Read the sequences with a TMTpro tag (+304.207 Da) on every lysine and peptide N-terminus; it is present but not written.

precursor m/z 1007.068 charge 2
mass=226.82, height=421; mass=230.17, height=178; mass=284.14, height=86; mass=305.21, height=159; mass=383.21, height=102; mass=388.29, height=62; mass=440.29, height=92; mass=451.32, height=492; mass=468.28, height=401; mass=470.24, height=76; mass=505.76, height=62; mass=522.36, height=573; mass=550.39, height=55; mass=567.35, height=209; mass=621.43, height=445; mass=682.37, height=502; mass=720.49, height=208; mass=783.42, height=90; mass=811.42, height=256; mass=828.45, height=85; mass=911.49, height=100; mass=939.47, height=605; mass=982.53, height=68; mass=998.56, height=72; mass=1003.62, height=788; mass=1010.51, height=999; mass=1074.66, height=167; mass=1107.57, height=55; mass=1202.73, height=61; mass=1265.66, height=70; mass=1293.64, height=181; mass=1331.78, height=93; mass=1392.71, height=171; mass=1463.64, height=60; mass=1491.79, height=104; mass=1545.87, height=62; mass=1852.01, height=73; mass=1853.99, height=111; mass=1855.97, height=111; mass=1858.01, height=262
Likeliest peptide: YVDEQAPWVVAK (0.99)
Modified residues: only the fixed ones; Bonds covered: 11 of 11; Precursor neutral mass: 2012.121 Da; Residues the ladder does not order: none
Peak assignments:
m/z 1010.51: b6
m/z 1003.62: y6
m/z 939.47: b5
m/z 522.36: y2
m/z 682.37: b3
m/z 451.32: y1
m/z 621.43: y3
m/z 468.28: b1
m/z 811.42: b4
m/z 567.35: b2
m/z 720.49: y4
m/z 1293.64: b8
m/z 1392.71: b9
m/z 1074.66: y7
m/z 305.21: whole tag
m/z 1491.79: b10
m/z 383.21: internal PWV
m/z 440.29: a1
m/z 783.42: a4
m/z 284.14: internal PW
m/z 998.56: p-NH3++
m/z 1545.87: y11
m/z 1202.73: y8
m/z 1107.57: b7

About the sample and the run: The proteins had been digested by trypsin. Data acquired on Orbitrap Fusion Lumos.